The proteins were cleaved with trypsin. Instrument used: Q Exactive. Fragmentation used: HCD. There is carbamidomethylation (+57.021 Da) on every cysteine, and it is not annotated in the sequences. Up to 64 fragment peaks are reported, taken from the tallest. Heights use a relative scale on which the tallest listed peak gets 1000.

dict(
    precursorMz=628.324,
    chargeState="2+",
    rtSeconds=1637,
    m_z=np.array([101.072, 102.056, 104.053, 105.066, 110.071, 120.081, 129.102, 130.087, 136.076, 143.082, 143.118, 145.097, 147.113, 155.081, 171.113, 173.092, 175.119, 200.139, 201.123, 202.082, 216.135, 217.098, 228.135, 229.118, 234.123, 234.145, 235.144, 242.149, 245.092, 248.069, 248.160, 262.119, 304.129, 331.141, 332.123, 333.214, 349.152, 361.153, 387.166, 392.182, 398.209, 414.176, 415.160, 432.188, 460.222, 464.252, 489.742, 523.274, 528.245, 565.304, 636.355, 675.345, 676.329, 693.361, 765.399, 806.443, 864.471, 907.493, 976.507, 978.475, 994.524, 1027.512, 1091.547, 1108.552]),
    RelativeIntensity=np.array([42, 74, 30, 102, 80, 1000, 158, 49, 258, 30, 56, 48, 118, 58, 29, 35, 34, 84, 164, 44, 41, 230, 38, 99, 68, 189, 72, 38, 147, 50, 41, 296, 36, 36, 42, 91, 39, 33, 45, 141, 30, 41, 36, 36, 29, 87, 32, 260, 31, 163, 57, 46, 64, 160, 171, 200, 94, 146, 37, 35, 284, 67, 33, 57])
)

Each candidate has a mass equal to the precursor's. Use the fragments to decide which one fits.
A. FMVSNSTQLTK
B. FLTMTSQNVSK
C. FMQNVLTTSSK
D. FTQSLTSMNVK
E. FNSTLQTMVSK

E, sequence FNSTLQTMVSK. b and y ions with a match: 3 for A, 4 for B, 5 for C, 2 for D and 11 for E.

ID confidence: 0.99
Interpreted peaks: 101.072 (immonium Q) | 104.053 (immonium M) | 120.081 (immonium F) | 129.102 (y1-H2O) | 130.087 (y1-NH3) | 147.113 (y1) | 202.082 (int(NS)) | 216.135 (y2-H2O) | 234.123 (a2) | 234.145 (y2) | 242.149 (int(LQ)) | 245.092 (b2-NH3) | 262.119 (b2) | 331.141 (b3-H2O) | 332.123 (b3-NH3) | 333.214 (y3) | 349.152 (b3) | 361.153 (int(QTM)) | 432.188 (b4-H2O) | 460.222 (int(QTMV)) | 464.252 (y4) | 565.304 (y5) | 675.345 (y6-H2O) | 676.329 (y6-NH3) | 693.361 (y6) | 806.443 (y7) | 907.493 (y8) | 976.507 (y9-H2O) | 994.524 (y9) | 1091.547 (y10-NH3)